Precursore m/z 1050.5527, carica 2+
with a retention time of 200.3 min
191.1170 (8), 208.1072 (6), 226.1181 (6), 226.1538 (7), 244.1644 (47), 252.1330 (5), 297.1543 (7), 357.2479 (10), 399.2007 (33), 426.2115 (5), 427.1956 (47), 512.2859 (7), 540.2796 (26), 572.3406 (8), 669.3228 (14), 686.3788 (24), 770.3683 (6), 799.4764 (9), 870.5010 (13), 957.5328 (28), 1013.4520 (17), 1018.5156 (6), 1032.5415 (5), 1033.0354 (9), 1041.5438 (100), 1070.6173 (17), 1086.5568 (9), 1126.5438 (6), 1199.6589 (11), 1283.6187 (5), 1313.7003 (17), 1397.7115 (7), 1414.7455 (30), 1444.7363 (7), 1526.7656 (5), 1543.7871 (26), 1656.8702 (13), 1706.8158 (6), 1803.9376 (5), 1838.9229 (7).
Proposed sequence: QPAFLETNELSAINSQLPK - 0.99
Mods: none
Chemical formula: C93H150N24O31
Calculated mass: 2099.0899 Da
Precursor mass error: +0.5 ppm
Cleavages seen: 13 of 18
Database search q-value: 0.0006
Stretches of unproven order: Q1-P2, E6-T7, A12-I13, S15-Q16, P18-K19
Fragment ions:
208.11	b2-H2O
226.12	b2
226.15	y2-H2O
244.16	y2
297.15	b3
357.25	y3
426.21	b4-H2O
427.20	b4-NH3
540.28	b5-NH3
572.34	y5
669.32	b6-NH3
686.38	y6
770.37	b7-NH3
870.50	y8
957.53	y9
1013.45	b9-NH3
1041.54	precursor-H2O 2+
1070.62	y10
1126.54	b10-NH3
1199.66	y11
1283.62	b12-H2O
1313.70	y12
1526.77	y14-NH3
1543.79	y14
1656.87	y15
1803.94	y16
1838.92	b17-H2O

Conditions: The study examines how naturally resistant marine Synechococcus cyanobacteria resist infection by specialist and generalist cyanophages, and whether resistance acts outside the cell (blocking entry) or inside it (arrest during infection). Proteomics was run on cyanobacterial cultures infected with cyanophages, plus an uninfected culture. Recorded for this sample: organism: Synechococcus; treatment: cyanophage infection. Protease for the digest: trypsin. Mass spectrometer Q Exactive, fragmentation HCD.